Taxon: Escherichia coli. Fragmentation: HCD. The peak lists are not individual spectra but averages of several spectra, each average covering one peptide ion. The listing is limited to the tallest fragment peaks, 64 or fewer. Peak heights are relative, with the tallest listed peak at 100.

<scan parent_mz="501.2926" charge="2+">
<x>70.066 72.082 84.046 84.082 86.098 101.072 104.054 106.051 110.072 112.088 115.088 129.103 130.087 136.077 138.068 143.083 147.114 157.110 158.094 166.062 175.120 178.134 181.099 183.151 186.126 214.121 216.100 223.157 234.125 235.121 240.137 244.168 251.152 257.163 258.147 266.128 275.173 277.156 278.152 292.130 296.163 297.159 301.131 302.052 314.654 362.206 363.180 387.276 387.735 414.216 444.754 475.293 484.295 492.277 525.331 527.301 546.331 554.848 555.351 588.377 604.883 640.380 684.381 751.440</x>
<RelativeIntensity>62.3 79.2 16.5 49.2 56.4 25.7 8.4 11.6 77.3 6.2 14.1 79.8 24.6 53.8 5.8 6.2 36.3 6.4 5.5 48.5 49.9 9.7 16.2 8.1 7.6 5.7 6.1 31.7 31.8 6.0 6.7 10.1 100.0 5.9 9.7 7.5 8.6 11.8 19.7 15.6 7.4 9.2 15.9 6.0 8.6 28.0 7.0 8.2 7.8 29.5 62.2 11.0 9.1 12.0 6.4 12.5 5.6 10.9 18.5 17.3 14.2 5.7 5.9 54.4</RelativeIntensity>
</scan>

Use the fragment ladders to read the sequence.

The 2+ precursor at m/z 501.2926 corresponds to a neutral mass of 1000.571 Da.

In the y series, reading runs from the C-terminus and begins at water plus a proton (19.018):
y1 147.114: +128.096 = K
y2 275.173: +128.059 = Q
y3 362.206: +87.033 = S
y4 475.293: +113.087 = L/I
y5 588.377: +113.084 = L/I
y6 751.440: +163.063 = Y
Whole peptide (MH+) minus the last y ion: 250.14 = a gap (could be H + L/I, in either order)

b ladder, starting at 1.007 for a proton, read from the N-terminus:
b2 251.152: +250.145 = a gap (could be H + L/I, in either order)
b3 414.216: +163.064 = Y
b4 527.301: +113.085 = L/I
b5 640.380: +113.079 = L/I
Between the last b ion and the whole peptide (MH+ - H2O): 343.19 = residues left unassigned

The steps fix <gap 250.145>YLLSQK, where a mass stands for residues that they leave open. Mass does not tell L from I, so L stands for either.

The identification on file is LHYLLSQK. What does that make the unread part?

250.145 = LH (calculated 250.143)
Total: 1000.571 Da calculated, 1000.571 Da from the precursor.

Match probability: 99%
Annotated peaks: y1 +K at 147.114, y2 +Q at 275.173, y3 +S at 362.206, y4 +L at 475.293, y5 +L at 588.377, y6 +Y at 751.440, y7²⁺ +H at 444.754, b2 +LH at 251.152, b3 +Y at 414.216, b4 +L at 527.301, b5 +L at 640.380, y1-H2O at 129.103, y1-NH3 at 130.087, y2-H2O at 257.163, y2-NH3 at 258.147, a2 at 223.157, internal SQ at 216.100, internal YL at 277.156, internal HY at 301.131, Imm-Q-NH3 at 84.046, Imm-K-NH3 at 84.082, Imm-L/I at 86.098, Imm-Q at 101.072, Imm-H at 110.072, Imm-Y at 136.077